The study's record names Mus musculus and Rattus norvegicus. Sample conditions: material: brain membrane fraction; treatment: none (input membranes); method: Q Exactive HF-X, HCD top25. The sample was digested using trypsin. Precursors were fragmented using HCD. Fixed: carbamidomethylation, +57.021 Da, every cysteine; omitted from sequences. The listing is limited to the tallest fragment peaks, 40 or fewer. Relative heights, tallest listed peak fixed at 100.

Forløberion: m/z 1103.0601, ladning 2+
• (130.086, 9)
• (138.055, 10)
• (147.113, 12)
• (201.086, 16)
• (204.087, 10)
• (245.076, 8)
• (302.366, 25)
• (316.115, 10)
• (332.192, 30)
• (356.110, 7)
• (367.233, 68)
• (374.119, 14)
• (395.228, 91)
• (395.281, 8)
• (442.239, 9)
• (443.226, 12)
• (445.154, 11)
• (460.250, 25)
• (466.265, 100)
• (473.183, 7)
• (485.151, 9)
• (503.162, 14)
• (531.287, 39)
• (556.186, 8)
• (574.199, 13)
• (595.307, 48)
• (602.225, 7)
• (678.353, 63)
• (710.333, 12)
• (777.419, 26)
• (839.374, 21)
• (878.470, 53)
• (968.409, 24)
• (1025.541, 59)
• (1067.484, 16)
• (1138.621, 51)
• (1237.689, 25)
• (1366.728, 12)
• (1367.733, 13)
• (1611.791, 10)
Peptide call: [Gln->pyro-Glu]-QLGLAEDEEVLFTVFAQGQK (confidence 99%)
Mods: cyclisation to pyroglutamate on the N-terminus
Elemental formula: C100H153N23O33
Monoisotopic mass: 2204.1001 Da
Explained intensity: 90%
Cleavages seen: 15 of 19
Observed mass: 2204.106 Da
Stretches of unproven order: Q1-L4, G18-Q19
Fragment assignments: [(130.086, "y1-NH3"), (147.113, "y1"), (201.086, "int AE"), (245.076, "int ED"), (316.115, "int AED"), (332.192, "y3"), (356.110, "int EDE-H2O"), (367.233, "a4"), (374.119, "int EDE"), (395.228, "b4"), (442.239, "y4-H2O"), (443.226, "y4-NH3"), (445.154, "int AEDE"), (460.250, "y4"), (466.265, "b5"), (473.183, "int DEEV"), (503.162, "int EDEE"), (531.287, "y5"), (595.307, "b6"), (678.353, "y6"), (710.333, "b7"), (777.419, "y7"), (839.374, "b8"), (878.470, "y8"), (968.409, "b9"), (1025.541, "y9"), (1067.484, "b10"), (1138.621, "y10"), (1237.689, "y11"), (1366.728, "y12"), (1367.733, "y12 13C")]